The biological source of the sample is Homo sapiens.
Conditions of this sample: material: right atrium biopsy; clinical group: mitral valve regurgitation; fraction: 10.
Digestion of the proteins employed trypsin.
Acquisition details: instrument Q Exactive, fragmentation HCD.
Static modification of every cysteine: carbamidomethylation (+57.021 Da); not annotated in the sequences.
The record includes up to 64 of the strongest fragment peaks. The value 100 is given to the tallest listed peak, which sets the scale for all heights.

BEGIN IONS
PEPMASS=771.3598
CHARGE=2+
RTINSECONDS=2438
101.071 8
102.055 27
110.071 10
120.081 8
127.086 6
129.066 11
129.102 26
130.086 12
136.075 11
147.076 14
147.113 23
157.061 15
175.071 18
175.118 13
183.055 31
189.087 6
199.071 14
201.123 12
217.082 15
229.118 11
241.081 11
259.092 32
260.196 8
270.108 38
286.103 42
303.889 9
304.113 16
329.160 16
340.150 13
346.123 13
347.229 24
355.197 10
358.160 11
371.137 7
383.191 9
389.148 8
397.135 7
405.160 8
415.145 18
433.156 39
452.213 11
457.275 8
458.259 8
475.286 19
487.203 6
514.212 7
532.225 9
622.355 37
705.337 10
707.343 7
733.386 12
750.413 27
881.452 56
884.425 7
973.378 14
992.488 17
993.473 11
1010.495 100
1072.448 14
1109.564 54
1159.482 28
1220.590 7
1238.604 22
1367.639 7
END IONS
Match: SSEEVEMQFQSLK 0.99
Modifications: none | Elemental formula: C65H104N16O25S | Theoretical neutral mass: 1540.7079 Da | Precursor mass error: -1.9 ppm | Cleavages seen: 11 of 12 | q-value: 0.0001 | Source protein: Coiled-coil domain-containing protein 141 (CCDC141, Q6ZP82) | Location: 570-582 | Precursor neutral mass: 1540.705 Da | Stretches of unproven order: none
What each peak is:
147.113  y1
260.196  y2
347.229  y3
475.286  y4
622.355  y5
750.413  y6
881.452  y7
1010.495  y8
1109.564  y9
1238.604  y10
1367.639  y11
175.071  b2
304.113  b3
433.156  b4
532.225  b5
129.102  y1-H2O
130.086  y1-NH3
457.275  y4-H2O
458.259  y4-NH3
733.386  y6-NH3
992.488  y8-H2O
993.473  y8-NH3
1220.590  y10-H2O
157.061  b2-H2O
286.103  b3-H2O
415.145  b4-H2O
514.212  b5-H2O
147.076  a2
405.160  a4
189.087  internal-SE-CO
199.071  internal-SE-H2O
201.123  internal-SL
217.082  internal-SE
229.118  internal-EV
241.081  internal-EE-H2O
259.092  internal-EE
340.150  internal-EEV-H2O
346.123  internal-SEE
358.160  internal-EEV
371.137  internal-EMQ-H2O
389.148  internal-EMQ
487.203  internal-EEVE
101.071  Imm-Q
102.055  Imm-E
120.081  Imm-F